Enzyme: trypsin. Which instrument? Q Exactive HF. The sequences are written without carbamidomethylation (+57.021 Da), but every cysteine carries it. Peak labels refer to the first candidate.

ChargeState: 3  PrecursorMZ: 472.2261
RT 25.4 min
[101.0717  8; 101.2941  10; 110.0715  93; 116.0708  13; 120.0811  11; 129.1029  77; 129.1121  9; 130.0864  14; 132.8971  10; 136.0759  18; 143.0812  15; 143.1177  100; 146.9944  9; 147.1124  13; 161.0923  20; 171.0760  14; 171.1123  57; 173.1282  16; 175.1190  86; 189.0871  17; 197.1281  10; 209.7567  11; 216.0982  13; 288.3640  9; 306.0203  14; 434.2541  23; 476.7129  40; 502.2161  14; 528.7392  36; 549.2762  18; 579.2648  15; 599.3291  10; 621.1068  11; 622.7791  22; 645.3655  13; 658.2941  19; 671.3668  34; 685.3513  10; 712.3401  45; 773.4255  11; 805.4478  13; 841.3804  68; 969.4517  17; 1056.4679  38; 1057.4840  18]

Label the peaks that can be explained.
imm Q 101.0717; imm R 129.1121; imm Y 136.0759; a2 143.1177; int(ST-CO) 161.0923; int(ST-H2O) 171.0760; b2 171.1123; y1 175.1190; int(ST) 189.0871; int(SQ) 216.0982; y3 434.2541; y7-NH3²⁺ 476.7129; y8²⁺ 528.7392; y4 549.2762; y9²⁺ 579.2648; y10²⁺ 622.7791; y11²⁺ 658.2941; y5 712.3401; y6 841.3804; y7 969.4517; y8 1056.4679

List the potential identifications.
VASTSQEYDKMR [99%]

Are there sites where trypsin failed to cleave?
Count: 1. Location: after K10.

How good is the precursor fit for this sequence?
Calculated m/z 472.2259 implies an error of +0.5 ppm.

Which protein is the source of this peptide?
Cyclin-G-associated kinase (GAK, O14976), residues 608 to 619.